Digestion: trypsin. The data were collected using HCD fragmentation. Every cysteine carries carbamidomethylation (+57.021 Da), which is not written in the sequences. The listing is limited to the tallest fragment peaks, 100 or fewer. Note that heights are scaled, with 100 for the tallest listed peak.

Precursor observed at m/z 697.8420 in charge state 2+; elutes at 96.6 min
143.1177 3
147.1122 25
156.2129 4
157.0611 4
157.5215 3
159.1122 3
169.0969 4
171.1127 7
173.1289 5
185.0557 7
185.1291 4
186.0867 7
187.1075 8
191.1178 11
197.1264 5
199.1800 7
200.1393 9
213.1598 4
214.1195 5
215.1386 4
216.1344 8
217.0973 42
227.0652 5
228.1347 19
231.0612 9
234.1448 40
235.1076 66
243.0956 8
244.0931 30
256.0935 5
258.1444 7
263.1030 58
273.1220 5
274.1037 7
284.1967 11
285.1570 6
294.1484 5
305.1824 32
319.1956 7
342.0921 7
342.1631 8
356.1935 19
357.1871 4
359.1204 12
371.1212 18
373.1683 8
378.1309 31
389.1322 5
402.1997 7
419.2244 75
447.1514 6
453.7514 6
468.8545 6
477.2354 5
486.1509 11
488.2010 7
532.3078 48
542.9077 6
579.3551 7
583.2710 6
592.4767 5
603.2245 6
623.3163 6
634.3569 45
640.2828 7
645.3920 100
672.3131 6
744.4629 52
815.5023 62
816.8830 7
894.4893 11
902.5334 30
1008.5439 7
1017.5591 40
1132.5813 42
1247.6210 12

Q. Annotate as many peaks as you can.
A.
| m/z | ion |
|---|---|
| 147.11 | y1+ |
| 234.14 | y2+ |
| 305.18 | y3+ |
| 419.22 | y4+ |
| 532.31 | y5+ |
| 645.39 | y6+ |
| 744.46 | y7+ |
| 815.50 | y8+ |
| 902.53 | y9+ |
| 1017.56 | y10+ |
| 1132.58 | y11+ |
| 1247.62 | y12+ |
| 263.10 | b2+ |
| 378.13 | b3+ |
| 216.13 | y2-H2O+ |
| 402.20 | y4-NH3+ |
| 235.11 | a2+ |
| 143.12 | int(AV-CO) |
| 171.11 | int(AV) |
| 186.09 | int(NA) |
| 200.14 | int(IN-CO) |
| 213.16 | int(VL) |
| 228.13 | int(IN) |
| 231.06 | int(DD) |
| 256.09 | int(N[Deamidated]SA-H2O) |
| 258.14 | int(SAV) |
| 273.12 | int(NAS) |
| 274.10 | int(N[Deamidated]SA) |
| 284.20 | int(AVL) |
| 389.13 | int(DN[Deamidated]SA) |

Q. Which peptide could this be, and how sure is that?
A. FDDN[Deamidated]SAVLINASK, probability 99%

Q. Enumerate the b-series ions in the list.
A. b2 and b3.

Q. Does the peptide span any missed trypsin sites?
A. Missed sites: 0.

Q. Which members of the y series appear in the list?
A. y1, y2, y3, y4, y5, y6, y7, y8, y9, y10, y11 and y12.

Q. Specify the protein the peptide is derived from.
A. Large ribosomal subunit protein uL14 (rplN, Q6MJ24, Bdellovibrio bacteriovorus), residues 79 to 91.